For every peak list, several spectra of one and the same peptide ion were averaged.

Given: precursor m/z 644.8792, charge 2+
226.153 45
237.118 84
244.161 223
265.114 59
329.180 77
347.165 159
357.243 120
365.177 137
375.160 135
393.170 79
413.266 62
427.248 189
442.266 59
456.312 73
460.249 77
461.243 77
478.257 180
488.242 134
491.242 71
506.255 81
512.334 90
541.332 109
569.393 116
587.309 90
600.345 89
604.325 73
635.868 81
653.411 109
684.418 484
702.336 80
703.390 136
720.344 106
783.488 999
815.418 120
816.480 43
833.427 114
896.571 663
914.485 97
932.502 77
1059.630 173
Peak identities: 244.161 is y_2 +PK, 357.243 is y_3 +I, 456.312 is y_4 +V, 569.393 is y_5 +I, 684.418 is y_6 +D, 783.488 is y_7 +V, 896.571 is y_8 +L, 1059.630 is y_9 +Y, 393.170 is b_4, 506.255 is b_5 +L, 720.344 is b_7 +VD, 833.427 is b_8 +I, 932.502 is b_9 +V, 226.153 is y_2-H2O, 600.345 is y_11-H2O^2, 375.160 is b_4-H2O, 488.242 is b_5-H2O, 587.309 is b_6-H2O, 702.336 is b_7-H2O, 815.418 is b_8-H2O, 914.485 is b_9-H2O, 365.177 is a_4, 478.257 is a_5, 635.868 is precursor-H2O^2, 237.118 is TY-CO internal, 265.114 is TY internal, 427.248 is VDIV internal, 491.242 is YLVD internal
Leading candidate: AGTYLVDIVIPK
Reliability: confident
Elemental formula: C61H101N13O17; Monoisotopic mass: 1287.7438 Da; Intensity explained: 82%; Residues whose order the peaks leave open: A1-T3, P11-K12

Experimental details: Taxonomy: Zea mays. Precursor fragmentation: CID.